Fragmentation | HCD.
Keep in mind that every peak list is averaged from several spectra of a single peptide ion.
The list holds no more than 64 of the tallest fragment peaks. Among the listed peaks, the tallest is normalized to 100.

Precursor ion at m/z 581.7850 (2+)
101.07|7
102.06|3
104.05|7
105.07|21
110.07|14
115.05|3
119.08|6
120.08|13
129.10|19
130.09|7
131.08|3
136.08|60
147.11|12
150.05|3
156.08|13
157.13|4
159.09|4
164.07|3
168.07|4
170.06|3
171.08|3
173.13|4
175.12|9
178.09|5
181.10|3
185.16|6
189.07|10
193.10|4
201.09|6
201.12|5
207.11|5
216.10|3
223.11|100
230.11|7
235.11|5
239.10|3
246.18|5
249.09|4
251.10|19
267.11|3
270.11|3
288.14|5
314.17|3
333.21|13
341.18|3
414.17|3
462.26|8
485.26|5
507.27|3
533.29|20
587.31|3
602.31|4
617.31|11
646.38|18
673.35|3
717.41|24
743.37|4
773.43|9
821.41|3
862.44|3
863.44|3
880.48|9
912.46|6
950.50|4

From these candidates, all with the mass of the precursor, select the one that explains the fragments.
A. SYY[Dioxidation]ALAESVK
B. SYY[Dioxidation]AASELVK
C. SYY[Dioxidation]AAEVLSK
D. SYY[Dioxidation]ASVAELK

Answer: A

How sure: 99%
What each peak is: 102.06 -> imm E; 129.10 -> y1-H2O; 130.09 -> y1-NH3; 136.08 -> imm Y; 147.11 -> y1; 201.09 -> internal AE; 223.11 -> a2; 246.18 -> y2; 251.10 -> b2; 314.17 -> internal LAE; 333.21 -> y3; 462.26 -> y4; 533.29 -> y5; 646.38 -> y6; 717.41 -> y7; 912.46 -> y8